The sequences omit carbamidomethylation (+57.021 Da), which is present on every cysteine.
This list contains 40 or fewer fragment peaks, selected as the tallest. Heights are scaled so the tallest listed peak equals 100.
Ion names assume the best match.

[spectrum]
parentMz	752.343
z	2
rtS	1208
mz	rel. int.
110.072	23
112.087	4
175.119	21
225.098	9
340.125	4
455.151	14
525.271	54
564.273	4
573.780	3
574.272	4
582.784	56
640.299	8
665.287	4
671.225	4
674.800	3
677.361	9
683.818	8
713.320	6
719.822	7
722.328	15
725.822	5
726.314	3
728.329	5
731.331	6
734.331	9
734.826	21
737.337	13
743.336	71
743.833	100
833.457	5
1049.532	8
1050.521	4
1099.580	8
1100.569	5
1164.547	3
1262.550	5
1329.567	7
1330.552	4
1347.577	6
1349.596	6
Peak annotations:
175.119,y1
564.273,y6
677.361,y7
833.457,y8
1049.532,y10
525.271,y10^2+
582.784,y11^2+
640.299,y12^2+
683.818,y13^2+
225.098,b2
340.125,b3
455.151,b4
671.225,b6
1329.567,b13
665.287,b13^2+
573.780,y11-H2O^2+
574.272,y11-NH3^2+
1262.550,y12-NH3
1349.596,y13-NH3
743.336,prec-H2O^2+
743.833,prec-NH3^2+
110.072,immonium H
112.087,immonium R-NH3
Putative peptide: HSDDSERLSGSASR (0.99)
Formula: C57H94N22O26
Intensity explained: 78%
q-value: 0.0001

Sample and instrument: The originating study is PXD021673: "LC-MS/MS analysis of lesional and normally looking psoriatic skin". This one is from Homo sapiens. Conditions of this sample: material: healthy skin; clinical group: healthy volunteer. Digestion was done with trypsin. How were the spectra acquired? On Q Exactive, using HCD.